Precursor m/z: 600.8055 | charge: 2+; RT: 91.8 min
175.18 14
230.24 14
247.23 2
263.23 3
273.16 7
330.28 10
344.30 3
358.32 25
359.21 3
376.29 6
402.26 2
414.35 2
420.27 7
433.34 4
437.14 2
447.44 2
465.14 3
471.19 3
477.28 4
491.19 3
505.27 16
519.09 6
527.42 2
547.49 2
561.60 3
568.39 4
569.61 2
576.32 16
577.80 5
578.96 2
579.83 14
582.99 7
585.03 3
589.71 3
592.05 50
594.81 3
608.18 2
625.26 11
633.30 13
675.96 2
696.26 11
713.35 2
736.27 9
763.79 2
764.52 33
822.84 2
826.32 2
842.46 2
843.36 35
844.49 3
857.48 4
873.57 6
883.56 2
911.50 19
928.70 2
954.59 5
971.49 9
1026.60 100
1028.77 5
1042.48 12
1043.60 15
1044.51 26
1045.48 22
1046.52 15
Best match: (+229.16)-QFAGMFDR
Confidence: 99%
Close rivals: none
Chemical formula: C51[13C]4H82N13[15N]O14S
Precursor mass error: +0.4 ppm
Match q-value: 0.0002
Annotation: [(175.18, "y1"), (273.16, "y2-NH3"), (330.28, "a1"), (358.32, "b1"), (359.21, "b1 iso1"), (420.27, "y3-NH3"), (437.14, "y3"), (477.28, "a2"), (505.27, "b2"), (568.39, "y4"), (576.32, "b3"), (592.05, "prec-H2O(2+)"), (625.26, "y5"), (633.30, "b4"), (696.26, "y6"), (764.52, "b5"), (826.32, "y7-NH3"), (843.36, "y7"), (844.49, "y7 iso1"), (911.50, "b6"), (1026.60, "b7")]

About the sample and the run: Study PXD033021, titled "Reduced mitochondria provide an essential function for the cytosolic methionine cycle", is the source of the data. organism=Paratrimastix pyriformis. Sample conditions: material: cells; tmt channels: differential centrifugation subcellular fractions (LOPIT). Digestion was done with trypsin. Precursors were fragmented using CID; instrument: Orbitrap Fusion. Low-resolution MS/MS; allow 0.5 m/z on fragment masses.